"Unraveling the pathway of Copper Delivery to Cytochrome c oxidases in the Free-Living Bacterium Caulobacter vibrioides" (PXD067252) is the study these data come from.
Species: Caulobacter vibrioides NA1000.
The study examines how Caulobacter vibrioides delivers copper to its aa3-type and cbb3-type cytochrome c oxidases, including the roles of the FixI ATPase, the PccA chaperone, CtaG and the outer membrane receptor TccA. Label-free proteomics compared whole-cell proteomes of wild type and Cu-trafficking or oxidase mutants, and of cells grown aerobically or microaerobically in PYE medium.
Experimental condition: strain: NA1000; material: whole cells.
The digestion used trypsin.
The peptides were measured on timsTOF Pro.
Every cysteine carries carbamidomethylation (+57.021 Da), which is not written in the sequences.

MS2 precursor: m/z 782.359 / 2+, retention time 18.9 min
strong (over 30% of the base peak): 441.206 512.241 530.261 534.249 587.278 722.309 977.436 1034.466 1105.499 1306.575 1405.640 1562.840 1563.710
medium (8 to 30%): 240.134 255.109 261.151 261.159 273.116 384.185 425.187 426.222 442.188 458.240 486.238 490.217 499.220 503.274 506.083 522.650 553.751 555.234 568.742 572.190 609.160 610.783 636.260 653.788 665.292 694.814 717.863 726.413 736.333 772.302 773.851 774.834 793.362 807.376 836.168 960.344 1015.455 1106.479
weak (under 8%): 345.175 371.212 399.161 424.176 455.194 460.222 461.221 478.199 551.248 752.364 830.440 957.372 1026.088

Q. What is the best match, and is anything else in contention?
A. ASVSNAGPSAGMSADGGK
Conf.: near certain
Other possibilities: none close

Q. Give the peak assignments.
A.
b3-H2O 240.13
y3 261.16
b4 345.18
b5-H2O 441.21
b5-NH3 442.19
b6-H2O 512.24
b6 530.26
y6 534.25
b7 587.28
y15^2 653.79
y7 665.29
y16-NH3^2 694.81
y8 722.31
parent-NH3^2 773.85
y9 793.36
y11 977.44
y12 1034.47
y13 1105.50
y15 1306.58
y16 1405.64
parent 1563.71

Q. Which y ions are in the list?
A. y3, y6, y7, y8, y9, y11, y12, y13, y15 and y16.

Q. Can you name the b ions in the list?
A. b4, b6 and b7.

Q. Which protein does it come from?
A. Glucose/fructose transport protein (CCNA_00857, A0A0H3C6H3), residues 2 to 19.